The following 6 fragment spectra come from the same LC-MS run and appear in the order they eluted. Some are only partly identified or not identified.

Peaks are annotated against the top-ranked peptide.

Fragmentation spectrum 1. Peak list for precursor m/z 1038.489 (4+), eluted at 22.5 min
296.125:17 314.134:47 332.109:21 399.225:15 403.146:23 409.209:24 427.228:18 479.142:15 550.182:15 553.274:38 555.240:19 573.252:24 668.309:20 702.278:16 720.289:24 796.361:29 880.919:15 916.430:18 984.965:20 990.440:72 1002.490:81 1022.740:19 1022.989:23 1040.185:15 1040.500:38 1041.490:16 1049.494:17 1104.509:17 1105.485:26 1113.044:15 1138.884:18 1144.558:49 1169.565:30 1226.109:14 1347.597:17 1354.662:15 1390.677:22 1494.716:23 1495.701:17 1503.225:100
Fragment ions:
| m/z | ion |
|---|---|
| 553.274 | y(4) |
| 668.309 | y(5) |
| 796.361 | y(6) |
| 990.440 | y(8) |
| 1347.597 | y(11) |
| 880.919 | y(15)^2+ |
| 916.430 | y(16)^2+ |
| 984.965 | y(17)^2+ |
| 1169.565 | y(20)^2+ |
| 1226.109 | y(21)^2+ |
| 1354.662 | y(23)^2+ |
| 1503.225 | y(26)^2+ |
| 1002.490 | y(26)^3+ |
| 1040.185 | y(27)^3+ |
| 1144.558 | y(30)^3+ |
| 573.252 | b(6) |
| 720.289 | b(7) |
| 1104.509 | y(19)-NH3^2+ |
| 1494.716 | y(26)-NH3^2+ |
| 555.240 | b(6)-H2O |
| 702.278 | b(7)-H2O |
| 296.125 | int PES-H2O |
| 314.134 | int PES |
| 332.109 | int SED |
| 403.146 | int ASED |
Proposed sequence: AVASEDM[Oxidation]PESLPEAEQLLQQHAGIKDEIDGHQDSYQR
Probability: 90%
Intensity explained: 72% | Bonds covered: 15 of 36 | Precursor neutral mass: 4149.927 Da

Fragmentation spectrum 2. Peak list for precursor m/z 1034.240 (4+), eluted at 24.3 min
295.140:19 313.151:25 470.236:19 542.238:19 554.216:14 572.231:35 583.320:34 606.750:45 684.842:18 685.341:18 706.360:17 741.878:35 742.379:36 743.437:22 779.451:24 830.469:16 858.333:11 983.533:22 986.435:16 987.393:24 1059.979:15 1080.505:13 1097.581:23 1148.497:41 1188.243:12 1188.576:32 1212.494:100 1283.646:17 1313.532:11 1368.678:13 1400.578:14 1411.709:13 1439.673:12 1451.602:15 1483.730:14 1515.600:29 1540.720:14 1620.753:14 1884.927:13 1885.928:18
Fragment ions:
| m/z | ion |
|---|---|
| 743.437 | y(7) |
| 830.469 | y(8) |
| 1368.678 | y(14) |
| 684.842 | y(14)^2+ |
| 1483.730 | y(15) |
| 1540.720 | y(16) |
| 986.435 | y(19)^2+ |
| 1059.979 | y(20)^2+ |
| 1080.505 | y(30)^3+ |
| 1188.243 | y(33)^3+ |
| 572.231 | b(6) |
| 554.216 | b(6)-H2O |
| 1884.927 | b(18)-H2O |
| 1885.928 | b(18)-NH3 |
| 295.140 | int PSQ-H2O |
| 313.151 | int PSQ |
| 685.341 | y(14)^2+ isotope |
| 1188.576 | y(33)^3+ isotope |
Proposed sequence: SGDPSQPLLPQHSSLETQLFC[Propionamide]EQGDGGTEGHSPSGILEK
Probability: 60%
Precursor neutral mass: 4132.931 Da

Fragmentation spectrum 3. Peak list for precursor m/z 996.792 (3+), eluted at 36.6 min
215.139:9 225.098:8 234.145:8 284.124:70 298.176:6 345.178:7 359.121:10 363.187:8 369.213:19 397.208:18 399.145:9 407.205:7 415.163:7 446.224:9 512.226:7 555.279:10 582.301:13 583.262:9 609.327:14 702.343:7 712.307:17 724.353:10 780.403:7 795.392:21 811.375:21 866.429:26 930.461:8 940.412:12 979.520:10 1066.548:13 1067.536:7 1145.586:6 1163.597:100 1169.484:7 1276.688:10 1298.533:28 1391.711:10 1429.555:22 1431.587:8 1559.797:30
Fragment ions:
| m/z | ion |
|---|---|
| 234.145 | y(2) |
| 363.187 | y(3) |
| 609.327 | y(5) |
| 724.353 | y(6) |
| 795.392 | y(7) |
| 866.429 | y(8) |
| 979.520 | y(9) |
| 1066.548 | y(10) |
| 1163.597 | y(11) |
| 582.301 | y(11)^2+ |
| 1276.688 | y(12) |
| 1391.711 | y(13) |
| 1559.797 | y(15) |
| 780.403 | y(15)^2+ |
| 225.098 | b(2) |
| 399.145 | b(3) |
| 512.226 | b(4) |
| 583.262 | b(5) |
| 712.307 | b(6) |
| 811.375 | b(7) |
| 940.412 | b(8) |
| 1169.484 | b(10) |
| 1298.533 | b(11) |
| 1429.555 | b(12) |
| 345.178 | y(3)-H2O |
| 1145.586 | y(11)-H2O |
| 284.124 | int PAD |
| 298.176 | int LPS |
| 359.121 | int END |
| 369.213 | int PSLA |
| 397.208 | int PADL |
| 415.163 | int MPAD |
| 555.279 | int PSLAAD |
Proposed sequence: SHC[Propionamide]IAEVENDEMPADLPSLAADFVESK
Probability: 99%
Intensity explained: 91% | Bonds covered: 21 of 26 | Precursor neutral mass: 2987.354 Da

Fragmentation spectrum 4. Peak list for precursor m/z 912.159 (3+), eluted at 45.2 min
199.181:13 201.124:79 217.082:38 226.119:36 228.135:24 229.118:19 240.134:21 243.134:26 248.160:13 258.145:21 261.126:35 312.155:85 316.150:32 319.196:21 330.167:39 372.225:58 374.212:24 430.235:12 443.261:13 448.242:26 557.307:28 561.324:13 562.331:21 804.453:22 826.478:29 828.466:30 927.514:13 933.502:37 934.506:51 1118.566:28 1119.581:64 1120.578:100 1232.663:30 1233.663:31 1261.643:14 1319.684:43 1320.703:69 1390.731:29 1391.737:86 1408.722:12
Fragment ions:
| m/z | ion |
|---|---|
| 372.225 | y(3) |
| 443.261 | y(4) |
| 557.307 | y(5) |
| 826.478 | y(8) |
| 927.514 | y(9) |
| 1261.643 | y(12) |
| 1408.722 | y(13) |
| 261.126 | b(2) |
| 374.212 | b(3) |
| 828.466 | b(9) |
| 258.145 | y(2)-NH3 |
| 228.135 | int AVG |
Proposed sequence: LM[Oxidation]LAVGGAVLGSLQFGYNTGVINAPQK
Probability: 90%
Intensity explained: 22% | Bonds covered: 10 of 26 | Precursor neutral mass: 2733.455 Da

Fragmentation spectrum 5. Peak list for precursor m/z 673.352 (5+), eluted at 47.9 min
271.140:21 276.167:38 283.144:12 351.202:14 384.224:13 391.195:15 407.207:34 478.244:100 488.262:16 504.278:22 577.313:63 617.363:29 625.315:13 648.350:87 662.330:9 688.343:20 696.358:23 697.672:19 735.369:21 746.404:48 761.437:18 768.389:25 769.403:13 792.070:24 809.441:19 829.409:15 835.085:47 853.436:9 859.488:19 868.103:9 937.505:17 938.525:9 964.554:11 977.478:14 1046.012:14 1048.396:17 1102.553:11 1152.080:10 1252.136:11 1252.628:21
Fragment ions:
| m/z | ion |
|---|---|
| 407.207 | y(3) |
| 478.244 | y(4) |
| 577.313 | y(5) |
| 648.350 | y(6) |
| 761.437 | y(7) |
| 977.478 | b(16)^2+ |
| 1046.012 | b(17)^2+ |
| 697.672 | b(17)^3+ |
| 1102.553 | b(18)^2+ |
| 735.369 | b(18)^3+ |
| 1152.080 | b(19)^2+ |
| 768.389 | b(19)^3+ |
| 792.070 | b(20)^3+ |
| 835.085 | b(21)^3+ |
| 868.103 | b(22)^3+ |
Proposed sequence: NSDFQLHEIQYHLLNTHLVAEVIAVATMR
Probability: 90%
Intensity explained: 52% | Bonds covered: 11 of 28 | Precursor neutral mass: 3361.724 Da
Probable co-eluting peptide: DGLNEM[Oxidation]WADLLELIDTR, charge 3, m/z 673.99; its peaks: y(2) 276.167, y(3) 391.195, y(4) 504.278, y(5) 617.363, y(6) 746.404, y(7) 859.488

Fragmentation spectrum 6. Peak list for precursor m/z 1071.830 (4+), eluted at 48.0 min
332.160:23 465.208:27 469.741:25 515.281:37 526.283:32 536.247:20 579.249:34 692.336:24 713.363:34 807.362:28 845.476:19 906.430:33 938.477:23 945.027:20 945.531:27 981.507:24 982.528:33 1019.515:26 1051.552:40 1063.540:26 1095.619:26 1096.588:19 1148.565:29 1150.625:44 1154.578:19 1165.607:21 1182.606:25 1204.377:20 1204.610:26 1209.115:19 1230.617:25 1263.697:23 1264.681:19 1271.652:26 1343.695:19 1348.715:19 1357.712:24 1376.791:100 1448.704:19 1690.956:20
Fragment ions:
| m/z | ion |
|---|---|
| 845.476 | y(7) |
| 982.528 | y(8) |
| 1095.619 | y(9) |
| 1376.791 | y(12) |
| 945.027 | y(17)^2+ |
| 713.363 | b(6) |
| 938.477 | b(8) |
| 469.741 | b(8)^2+ |
| 1051.552 | b(9) |
| 526.283 | b(9)^2+ |
| 1150.625 | b(10) |
| 1263.697 | b(11) |
| 1019.515 | b(18)-NH3^2+ |
| 945.531 | y(17)^2+ isotope |
Proposed sequence: TIHLTM[Oxidation]PQLVLQGSYDLQDLLAQAELPAILHTELNLQK
Probability: 90%
Intensity explained: 43% | Bonds covered: 10 of 37 | Precursor neutral mass: 4283.291 Da

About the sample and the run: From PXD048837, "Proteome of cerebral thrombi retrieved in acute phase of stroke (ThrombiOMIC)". The sample was obtained from Homo sapiens. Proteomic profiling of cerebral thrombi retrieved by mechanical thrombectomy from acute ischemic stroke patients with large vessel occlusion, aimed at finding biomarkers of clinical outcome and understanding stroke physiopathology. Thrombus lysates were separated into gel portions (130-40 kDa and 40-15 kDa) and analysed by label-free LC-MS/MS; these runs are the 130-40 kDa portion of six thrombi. Experimental condition: material: cerebral thrombus; clinical group: acute ischemic stroke with large vessel occlusion; treatment: mechanical thrombectomy; extract: gel portion 130-40 kDa, in-gel tryptic digest. Protease: trypsin. These are HCD spectra acquired on Q Exactive.